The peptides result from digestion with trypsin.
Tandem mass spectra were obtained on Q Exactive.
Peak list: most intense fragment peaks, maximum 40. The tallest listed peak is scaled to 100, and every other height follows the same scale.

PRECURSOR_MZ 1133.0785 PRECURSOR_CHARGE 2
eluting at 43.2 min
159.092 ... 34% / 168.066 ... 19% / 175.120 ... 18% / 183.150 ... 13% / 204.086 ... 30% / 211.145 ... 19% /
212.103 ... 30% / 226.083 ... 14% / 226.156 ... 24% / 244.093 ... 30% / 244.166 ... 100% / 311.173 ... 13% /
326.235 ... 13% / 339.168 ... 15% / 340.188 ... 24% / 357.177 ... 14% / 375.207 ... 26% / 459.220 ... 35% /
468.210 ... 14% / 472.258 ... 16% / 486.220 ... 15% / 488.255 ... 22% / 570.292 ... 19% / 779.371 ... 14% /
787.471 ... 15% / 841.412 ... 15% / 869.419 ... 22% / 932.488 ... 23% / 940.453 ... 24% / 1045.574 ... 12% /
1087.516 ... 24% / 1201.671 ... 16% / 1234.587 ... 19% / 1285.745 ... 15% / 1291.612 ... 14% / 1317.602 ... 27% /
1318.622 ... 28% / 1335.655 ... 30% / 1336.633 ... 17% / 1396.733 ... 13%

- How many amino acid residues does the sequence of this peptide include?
  It contains 19 residues.

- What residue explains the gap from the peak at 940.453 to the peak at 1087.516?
  For a gap of 147.063, the match is phenylalanine (F), with residue mass 147.068.

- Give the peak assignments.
  internal PL-28 183.15, internal PL 211.15, b2-18 226.08, y2-18 226.16, b2 244.09, y2 244.17, b3-18 339.17, internal PLE 340.19, b3 357.18, b4-18 468.21, b4 486.22, b7 869.42, b8 940.45, b9 1087.52, b10 1234.59, b11-17 1318.62

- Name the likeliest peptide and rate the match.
  ENIEVFHAFFTPLEFTVPK - 99%

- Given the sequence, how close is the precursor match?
  The m/z should be 1133.0832 in theory, so the error is -4.1 ppm.

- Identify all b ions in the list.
  b2, b3, b4, b7, b8, b9 and b10.

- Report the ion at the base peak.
  That peak, m/z 244.166, is y2: the last 2 residues (PK), charge 1+.

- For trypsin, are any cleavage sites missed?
  No missed cleavages.